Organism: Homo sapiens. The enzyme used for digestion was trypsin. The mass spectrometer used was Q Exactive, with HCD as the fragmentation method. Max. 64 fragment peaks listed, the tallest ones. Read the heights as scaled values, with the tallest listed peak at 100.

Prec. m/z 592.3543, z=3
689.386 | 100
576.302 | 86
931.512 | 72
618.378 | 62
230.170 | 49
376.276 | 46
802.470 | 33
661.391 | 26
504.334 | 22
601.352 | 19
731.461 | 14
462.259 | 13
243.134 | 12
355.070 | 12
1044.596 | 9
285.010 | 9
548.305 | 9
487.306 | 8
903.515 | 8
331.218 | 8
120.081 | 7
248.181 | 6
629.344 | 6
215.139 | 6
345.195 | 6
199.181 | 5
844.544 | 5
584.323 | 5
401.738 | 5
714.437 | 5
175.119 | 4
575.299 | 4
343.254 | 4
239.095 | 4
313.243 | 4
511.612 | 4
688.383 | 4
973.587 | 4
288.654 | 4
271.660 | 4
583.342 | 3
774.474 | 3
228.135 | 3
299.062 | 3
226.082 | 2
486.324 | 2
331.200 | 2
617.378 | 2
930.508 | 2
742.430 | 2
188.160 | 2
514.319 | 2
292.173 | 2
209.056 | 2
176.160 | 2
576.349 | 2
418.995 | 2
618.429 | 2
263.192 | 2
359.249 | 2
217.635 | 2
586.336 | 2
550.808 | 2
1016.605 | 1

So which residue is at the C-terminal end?
Lysine, written K.

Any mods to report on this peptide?
The answer is yes: a TMT 6/10/11-plex tag on the N-terminus and a TMT 6/10/11-plex tag on K11.

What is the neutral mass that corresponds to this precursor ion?
The value is 1774.041 Da, the product of (m/z − 1.00728) and 3.

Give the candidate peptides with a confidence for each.
(+229.16)-TMNILELINQK(+229.16)
Probability: 99%
Competing matches: none

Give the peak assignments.
- 689.386: b4
- 576.302: b3
- 931.512: b6
- 618.378: y3
- 230.170: cleaved tag
- 376.276: y1
- 802.470: b5
- 661.391: a4
- 504.334: y2
- 601.352: y3-NH3
- 731.461: y4
- 462.259: b2
- 243.134: LE internal
- 1044.596: b7
- 548.305: a3
- 903.515: a6
- 331.218: b1
- 215.139: LE-CO internal
- 844.544: y5
- 714.437: y4-NH3
- 973.587: y6
- 774.474: a5
- 228.135: NI internal
- 486.324: y2-H2O
- 359.249: y1-NH3
- 1016.605: a7

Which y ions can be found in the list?
y1, y2, y3, y4, y5 and y6.

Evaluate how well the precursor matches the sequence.
Compared with the calculated m/z (592.3549), the error amounts to -1.0 ppm.

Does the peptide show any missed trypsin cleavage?
No.